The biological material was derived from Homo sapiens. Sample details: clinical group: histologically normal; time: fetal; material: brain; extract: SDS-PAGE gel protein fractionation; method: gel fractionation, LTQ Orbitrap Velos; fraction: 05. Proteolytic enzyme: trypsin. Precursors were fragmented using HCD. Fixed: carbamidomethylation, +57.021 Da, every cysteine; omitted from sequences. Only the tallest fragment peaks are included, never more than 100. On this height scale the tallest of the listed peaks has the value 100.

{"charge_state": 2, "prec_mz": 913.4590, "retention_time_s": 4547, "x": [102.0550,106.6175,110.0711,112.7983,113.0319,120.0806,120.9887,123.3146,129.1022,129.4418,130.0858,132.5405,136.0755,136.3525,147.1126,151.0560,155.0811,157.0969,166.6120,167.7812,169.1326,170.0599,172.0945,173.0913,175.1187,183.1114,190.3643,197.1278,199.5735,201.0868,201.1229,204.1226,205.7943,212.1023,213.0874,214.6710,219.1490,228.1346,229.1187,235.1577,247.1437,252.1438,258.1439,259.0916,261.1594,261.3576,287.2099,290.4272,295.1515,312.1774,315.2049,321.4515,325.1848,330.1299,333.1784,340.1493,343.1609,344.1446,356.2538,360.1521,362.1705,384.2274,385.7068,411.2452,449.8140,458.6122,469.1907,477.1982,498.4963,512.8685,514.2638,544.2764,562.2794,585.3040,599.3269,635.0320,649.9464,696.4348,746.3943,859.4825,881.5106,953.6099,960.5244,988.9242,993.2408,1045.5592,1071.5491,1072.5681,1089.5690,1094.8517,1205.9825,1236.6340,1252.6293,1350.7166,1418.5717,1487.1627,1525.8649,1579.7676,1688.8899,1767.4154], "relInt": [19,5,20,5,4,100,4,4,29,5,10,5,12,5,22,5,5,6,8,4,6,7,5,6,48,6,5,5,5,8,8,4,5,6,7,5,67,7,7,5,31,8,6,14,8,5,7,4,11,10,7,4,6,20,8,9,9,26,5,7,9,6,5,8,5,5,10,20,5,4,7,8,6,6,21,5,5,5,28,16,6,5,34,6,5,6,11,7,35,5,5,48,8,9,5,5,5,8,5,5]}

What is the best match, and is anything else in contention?
1. FVDDLFETLFSTVHR - 0.99

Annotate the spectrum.
175.12 y1; 312.18 y2; 411.25 y3; 599.33 y5; 746.39 y6; 859.48 y7; 960.52 y8; 1089.57 y9; 1236.63 y10; 1579.77 y13; 247.14 b2; 362.17 b3; 477.20 b4; 295.15 y2-NH3; 1071.55 y9-H2O; 219.15 a2; 183.11 int TV-H2O; 201.12 int TV; 229.12 int DL; 261.16 int LF; 330.13 int VDD; 344.14 int DDL; 102.06 immonium E; 110.07 immonium H; 120.08 immonium F

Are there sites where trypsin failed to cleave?
The peptide contains none.

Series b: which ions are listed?
b2, b3 and b4.